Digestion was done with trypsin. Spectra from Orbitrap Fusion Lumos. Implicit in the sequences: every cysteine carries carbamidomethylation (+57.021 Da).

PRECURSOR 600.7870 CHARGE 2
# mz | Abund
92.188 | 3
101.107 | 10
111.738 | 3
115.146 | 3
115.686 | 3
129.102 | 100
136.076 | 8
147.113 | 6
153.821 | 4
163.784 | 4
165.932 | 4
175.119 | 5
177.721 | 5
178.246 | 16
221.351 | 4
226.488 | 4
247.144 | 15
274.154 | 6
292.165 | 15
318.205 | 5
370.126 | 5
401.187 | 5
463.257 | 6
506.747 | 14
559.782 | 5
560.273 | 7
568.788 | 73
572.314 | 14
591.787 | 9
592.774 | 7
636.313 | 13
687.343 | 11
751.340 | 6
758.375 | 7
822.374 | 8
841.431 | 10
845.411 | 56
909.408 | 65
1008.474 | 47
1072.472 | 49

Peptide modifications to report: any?
The answer is yes: oxidation on M6.

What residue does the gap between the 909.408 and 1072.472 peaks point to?
Spacing 163.064 -> tyrosine (Y), residue mass 163.063.

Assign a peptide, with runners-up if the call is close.
KYSADM(ox)NVTR, 99%

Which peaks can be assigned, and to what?
a1+ at 101.107, imm Y at 136.076, y1+ at 175.119, b2-H2O+ at 274.154, b2+ at 292.165, precursor-CH4SO++ at 568.788, y5-CH4SO+ at 572.314, precursor-H2O++ at 591.787, y5+ at 636.313, y6-CH4SO+ at 687.343, y6+ at 751.340, y7-CH4SO+ at 758.375, y7+ at 822.374, y8-CH4SO+ at 845.411, y8+ at 909.408, y9-CH4SO+ at 1008.474, y9+ at 1072.472

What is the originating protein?
Xylanase (CTM50_07770, A0A2D3NBY3), residues 195 to 204 (shared; other genes: 12).

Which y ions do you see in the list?
y1, y5, y6, y7, y8 and y9.